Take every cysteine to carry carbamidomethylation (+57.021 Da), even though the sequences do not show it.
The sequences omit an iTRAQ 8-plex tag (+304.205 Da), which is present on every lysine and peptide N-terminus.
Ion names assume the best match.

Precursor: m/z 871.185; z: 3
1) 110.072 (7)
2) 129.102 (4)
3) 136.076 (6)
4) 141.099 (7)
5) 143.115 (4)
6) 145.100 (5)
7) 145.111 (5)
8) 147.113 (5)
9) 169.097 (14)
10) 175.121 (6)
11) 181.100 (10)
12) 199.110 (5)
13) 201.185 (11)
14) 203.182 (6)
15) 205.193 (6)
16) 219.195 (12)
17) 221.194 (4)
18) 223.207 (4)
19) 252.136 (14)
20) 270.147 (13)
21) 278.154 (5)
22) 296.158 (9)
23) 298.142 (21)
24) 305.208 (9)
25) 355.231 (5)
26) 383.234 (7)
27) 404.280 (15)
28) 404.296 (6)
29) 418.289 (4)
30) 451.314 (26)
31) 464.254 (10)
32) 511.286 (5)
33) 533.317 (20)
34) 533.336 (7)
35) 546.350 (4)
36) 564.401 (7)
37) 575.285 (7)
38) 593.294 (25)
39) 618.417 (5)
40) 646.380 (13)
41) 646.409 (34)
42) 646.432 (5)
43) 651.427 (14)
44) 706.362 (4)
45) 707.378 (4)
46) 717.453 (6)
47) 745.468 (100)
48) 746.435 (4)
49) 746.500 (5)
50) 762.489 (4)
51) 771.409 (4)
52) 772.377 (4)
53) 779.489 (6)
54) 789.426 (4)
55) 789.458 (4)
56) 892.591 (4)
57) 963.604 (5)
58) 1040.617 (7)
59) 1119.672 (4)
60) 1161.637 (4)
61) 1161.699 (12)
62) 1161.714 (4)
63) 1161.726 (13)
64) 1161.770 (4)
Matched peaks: 169.097 [PA internal] | 296.158 [PPT internal] | 305.208 [cleaved tag] | 404.280 [b1] | 451.314 [y1] | 511.286 [PTAIQ internal] | 533.317 [b2] | 564.401 [y2] | 618.417 [a3] | 646.409 [b3] | 651.427 [y3] | 745.468 [b4] | 779.489 [y4] | 892.591 [y5] | 963.604 [y6] | 1040.617 [b7] | 1119.672 [b8-H2O] | 1161.714 [y8]
Best candidate: VELVPPTPAEIPTAIQSLK (0.99)
Modified residues: only the fixed ones; Elemental formula: C106[13C]14H203N27[15N]2O34; Explained intensity: 47%; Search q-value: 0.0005; From protein: ATP synthase subunit g, mitochondrial (ATP5MG, A0ABI8A946); Observed mass: 2610.533 Da; Order taken from the database: P5-T7, P8-I11, P12-T13

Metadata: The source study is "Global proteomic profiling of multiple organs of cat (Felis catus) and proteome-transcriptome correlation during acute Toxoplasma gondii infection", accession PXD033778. The sample material stems from Felis catus. The sample: time: 7 days post-infection. Proteins were digested with trypsin. Instrument used: TripleTOF 5600.